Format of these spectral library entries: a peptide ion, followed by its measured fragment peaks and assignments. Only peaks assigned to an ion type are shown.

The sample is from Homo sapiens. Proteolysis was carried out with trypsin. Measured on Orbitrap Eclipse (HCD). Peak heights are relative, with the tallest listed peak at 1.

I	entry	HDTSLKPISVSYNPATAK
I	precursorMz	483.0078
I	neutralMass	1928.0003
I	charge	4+
#M/Z|Int.|annotation
110.071|0.208|imm(H)
129.102|0.226|y1-H2O
130.086|0.093|y1-NH3
136.075|0.893|imm(Y)
141.102|0.060|internal PA-CO
147.112|0.143|y1
169.096|0.088|internal PA
183.148|0.317|internal PI-CO
201.123|0.131|y2-NH3
211.143|0.086|internal PI
218.149|0.083|y2
244.147|0.280|y5^2
253.092|0.282|b2
270.144|0.104|internal PAT
278.113|0.122|internal YN
280.165|0.089|internal PIS-H2O
298.176|0.088|internal PIS
319.198|0.166|y3
341.182|0.067|internal PATA
382.701|0.066|y7^2
389.212|0.055|b11^3
390.233|0.109|y4
423.162|0.070|b4-H2O
441.173|0.101|b4
446.747|0.065|b8^2
469.275|0.066|y5-H2O
478.751|0.391|prec-NH3^4
479.002|0.356|prec-NH3^4 13C
481.259|0.110|b9-H2O^2
487.288|1.000|y5
490.265|0.183|b9^2
536.246|0.113|b5-H2O
539.799|0.306|b10^2
554.257|0.175|b5
574.309|0.299|b11-H2O^2
583.315|0.450|b11^2
601.330|0.330|y6
655.842|0.065|b12-H2O^2
664.847|0.172|b12^2
682.353|0.080|b6
721.868|0.097|b13^2
764.395|0.124|y7
851.432|0.119|y8
Probability: 99%